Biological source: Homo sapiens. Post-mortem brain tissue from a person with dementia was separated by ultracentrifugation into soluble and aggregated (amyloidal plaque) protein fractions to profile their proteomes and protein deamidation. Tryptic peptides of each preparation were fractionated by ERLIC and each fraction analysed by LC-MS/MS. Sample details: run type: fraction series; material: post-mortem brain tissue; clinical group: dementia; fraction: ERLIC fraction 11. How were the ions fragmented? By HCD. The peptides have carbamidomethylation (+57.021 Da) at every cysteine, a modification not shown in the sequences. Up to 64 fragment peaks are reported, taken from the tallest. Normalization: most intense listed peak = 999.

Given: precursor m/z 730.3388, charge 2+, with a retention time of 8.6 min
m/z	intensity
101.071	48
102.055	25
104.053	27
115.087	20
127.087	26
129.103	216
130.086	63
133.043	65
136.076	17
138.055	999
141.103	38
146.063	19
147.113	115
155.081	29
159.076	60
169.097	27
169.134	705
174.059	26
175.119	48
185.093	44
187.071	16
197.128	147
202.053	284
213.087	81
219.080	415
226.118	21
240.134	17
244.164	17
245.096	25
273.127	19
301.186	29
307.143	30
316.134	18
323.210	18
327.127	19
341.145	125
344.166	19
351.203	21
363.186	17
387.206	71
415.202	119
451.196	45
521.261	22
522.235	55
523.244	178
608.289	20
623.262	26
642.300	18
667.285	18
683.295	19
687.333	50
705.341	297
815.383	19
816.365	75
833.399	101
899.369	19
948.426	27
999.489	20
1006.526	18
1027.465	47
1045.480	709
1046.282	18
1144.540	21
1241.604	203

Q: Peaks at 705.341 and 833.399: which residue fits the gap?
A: gap=128.058; residue=glutamine (Q); residue mass=128.059

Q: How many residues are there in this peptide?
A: The peptide has 14 residues.

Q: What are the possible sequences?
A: AM[Oxidation]PVPDQPSSASEK
How sure: 99%

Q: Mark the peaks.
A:
m/z 1045.48: y10+
m/z 169.13: internal-PV-CO
m/z 219.08: b2+
m/z 705.34: y7+
m/z 129.10: y1-H2O+
m/z 1241.60: y12+
m/z 523.24: y10++
m/z 197.13: internal-PV
m/z 341.15: internal-PDQ
m/z 415.20: b4+
m/z 147.11: y1+
m/z 833.40: y8+
m/z 213.09: internal-PD
m/z 816.37: y8-NH3+
m/z 387.21: a4+
m/z 130.09: y1-NH3+
m/z 159.08: internal-SA
m/z 687.33: y7-H2O+
m/z 101.07: immonium Q
m/z 1027.47: y10-H2O+
m/z 185.09: internal-PS
m/z 155.08: b2-CH4SO+
m/z 948.43: y9+
m/z 104.05: immonium M
m/z 245.10: internal-M[Oxidation]P
m/z 102.06: immonium E
m/z 521.26: y5+
m/z 1144.54: y11+
m/z 226.12: internal-QP
m/z 351.20: b4-CH4SO+
m/z 608.29: y6+
m/z 815.38: y8-H2O+
m/z 344.17: y7-H2O++
m/z 316.13: b3+
m/z 363.19: y3+

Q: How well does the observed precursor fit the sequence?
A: Expected m/z 730.3403; deviation -2.1 ppm.

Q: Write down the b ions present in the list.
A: b2, b3 and b4.